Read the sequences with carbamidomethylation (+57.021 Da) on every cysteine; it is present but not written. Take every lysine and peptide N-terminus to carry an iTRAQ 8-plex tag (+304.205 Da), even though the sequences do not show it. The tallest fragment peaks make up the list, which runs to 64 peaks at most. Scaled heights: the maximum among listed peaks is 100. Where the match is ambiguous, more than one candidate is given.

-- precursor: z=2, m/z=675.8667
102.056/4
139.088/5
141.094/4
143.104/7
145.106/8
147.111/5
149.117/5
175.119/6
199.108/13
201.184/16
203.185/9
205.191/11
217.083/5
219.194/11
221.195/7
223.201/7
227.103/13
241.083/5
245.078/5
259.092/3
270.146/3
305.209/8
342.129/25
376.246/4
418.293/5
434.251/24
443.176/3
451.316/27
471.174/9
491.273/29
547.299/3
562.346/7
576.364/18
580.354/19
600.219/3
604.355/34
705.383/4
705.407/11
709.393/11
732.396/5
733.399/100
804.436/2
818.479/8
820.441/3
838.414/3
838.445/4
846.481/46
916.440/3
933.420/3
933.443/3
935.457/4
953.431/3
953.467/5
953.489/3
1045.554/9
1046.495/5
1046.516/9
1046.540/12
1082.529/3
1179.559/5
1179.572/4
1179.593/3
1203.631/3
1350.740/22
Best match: LQEEMLQR (prob. 90%)
Precursor mass error: -6.8 ppm; Bond coverage: 3 of 7; Protein's organism: Felis catus; Measured neutral mass: 1349.719 Da; Order not shown by the fragments: Q2-E4, M5-Q7
Peaks accounted for: y1 = 175.119, cleaved tag = 305.209, b1 = 418.293, y4 = 547.299, b4 = 804.436, y7 = 933.443
Likely co-fragmented peptide: EGLELPEDEEEK, 3+, precursor 675.68. Ions: y1 = 451.316, b2 = 491.273, y2 = 580.354, b3 = 604.355, b4 = 733.399, y4 = 838.445, b5 = 846.481, y5 = 953.467, y7 = 1179.559

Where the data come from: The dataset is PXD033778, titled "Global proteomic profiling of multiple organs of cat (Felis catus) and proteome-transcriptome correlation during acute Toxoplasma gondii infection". Sampled organism(s): Felis catus. Sample details: time: 7 days post-infection. Cleavage enzyme: trypsin. The mass spectrometer was TripleTOF 5600.